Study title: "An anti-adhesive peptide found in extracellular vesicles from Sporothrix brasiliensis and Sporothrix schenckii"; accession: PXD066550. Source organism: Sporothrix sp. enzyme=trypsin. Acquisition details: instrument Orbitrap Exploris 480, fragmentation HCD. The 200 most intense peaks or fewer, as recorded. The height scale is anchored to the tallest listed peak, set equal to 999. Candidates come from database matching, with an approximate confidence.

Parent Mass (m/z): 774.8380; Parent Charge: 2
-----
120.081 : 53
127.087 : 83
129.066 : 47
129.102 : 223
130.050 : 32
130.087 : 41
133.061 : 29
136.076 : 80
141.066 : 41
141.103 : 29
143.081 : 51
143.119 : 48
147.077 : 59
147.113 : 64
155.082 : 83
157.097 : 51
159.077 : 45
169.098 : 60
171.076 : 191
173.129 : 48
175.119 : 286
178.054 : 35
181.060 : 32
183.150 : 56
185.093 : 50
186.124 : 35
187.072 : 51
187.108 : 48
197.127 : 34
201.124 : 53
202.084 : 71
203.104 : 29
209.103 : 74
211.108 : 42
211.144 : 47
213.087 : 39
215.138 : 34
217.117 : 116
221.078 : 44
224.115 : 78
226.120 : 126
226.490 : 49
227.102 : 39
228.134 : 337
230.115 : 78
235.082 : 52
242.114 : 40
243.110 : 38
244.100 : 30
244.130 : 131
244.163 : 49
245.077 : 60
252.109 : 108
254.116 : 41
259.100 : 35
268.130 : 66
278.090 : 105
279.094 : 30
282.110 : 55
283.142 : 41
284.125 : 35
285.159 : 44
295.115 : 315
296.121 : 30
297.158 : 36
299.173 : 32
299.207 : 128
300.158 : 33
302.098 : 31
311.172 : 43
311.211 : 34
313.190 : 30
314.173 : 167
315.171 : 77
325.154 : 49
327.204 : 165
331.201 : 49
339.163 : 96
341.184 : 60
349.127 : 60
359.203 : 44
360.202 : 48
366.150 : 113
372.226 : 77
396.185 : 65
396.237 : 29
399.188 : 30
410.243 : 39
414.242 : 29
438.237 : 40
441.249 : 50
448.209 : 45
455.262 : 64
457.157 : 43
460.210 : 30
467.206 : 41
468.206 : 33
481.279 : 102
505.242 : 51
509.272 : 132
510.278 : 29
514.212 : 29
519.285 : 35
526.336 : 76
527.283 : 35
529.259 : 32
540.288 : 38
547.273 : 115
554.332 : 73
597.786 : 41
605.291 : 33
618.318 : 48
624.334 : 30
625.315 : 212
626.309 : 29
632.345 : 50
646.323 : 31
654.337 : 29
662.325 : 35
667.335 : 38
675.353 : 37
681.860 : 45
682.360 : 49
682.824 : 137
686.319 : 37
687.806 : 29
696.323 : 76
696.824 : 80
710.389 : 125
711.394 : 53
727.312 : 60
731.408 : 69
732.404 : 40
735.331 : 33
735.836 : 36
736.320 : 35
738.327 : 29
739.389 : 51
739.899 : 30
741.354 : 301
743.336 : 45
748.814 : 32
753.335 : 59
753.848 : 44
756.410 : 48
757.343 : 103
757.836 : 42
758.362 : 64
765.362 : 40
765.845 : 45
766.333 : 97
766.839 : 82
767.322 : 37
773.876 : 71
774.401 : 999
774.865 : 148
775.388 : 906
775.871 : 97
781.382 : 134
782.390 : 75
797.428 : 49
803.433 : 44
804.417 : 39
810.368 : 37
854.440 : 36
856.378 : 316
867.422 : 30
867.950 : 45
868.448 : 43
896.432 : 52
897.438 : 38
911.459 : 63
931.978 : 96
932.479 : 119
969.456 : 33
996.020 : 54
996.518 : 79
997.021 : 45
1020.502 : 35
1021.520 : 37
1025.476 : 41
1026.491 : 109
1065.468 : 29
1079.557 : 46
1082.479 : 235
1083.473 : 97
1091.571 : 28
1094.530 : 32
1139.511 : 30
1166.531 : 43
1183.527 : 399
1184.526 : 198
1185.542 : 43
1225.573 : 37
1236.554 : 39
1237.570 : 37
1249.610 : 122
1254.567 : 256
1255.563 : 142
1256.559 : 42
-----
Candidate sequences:
1) [Carbamyl]-NHATGEDYITNDR [75%]
Peaks accounted for: 136.076 imm. Y | 175.119 y1 | 230.115 internal-ATG | 278.090 b2-NH3 | 279.094 b2-NH3 M+1 | 295.115 b2 | 296.121 b2 M+1 | 302.098 internal-GED | 349.127 b3-NH3 | 366.150 b3 | 467.206 b4 | 505.242 y4 | 514.212 b9-NH3 2+ | 618.318 y5 | 687.806 y12-NH3 2+ | 696.323 y12 2+ | 696.824 y12 2+ M+1 | 765.845 parent-H2O 2+ | 766.333 parent-NH3 2+ | 766.839 parent-NH3 2+ M+1 | 781.382 y6 | 782.390 y6 M+1 | 1025.476 y8 | 1065.468 y9-NH3 | 1082.479 y9 | 1083.473 y9 M+1 | 1183.527 y10 | 1184.526 y10 M+1 | 1236.554 y11-H2O | 1254.567 y11 | 1255.563 y11 M+1 | 1256.559 y11 M+2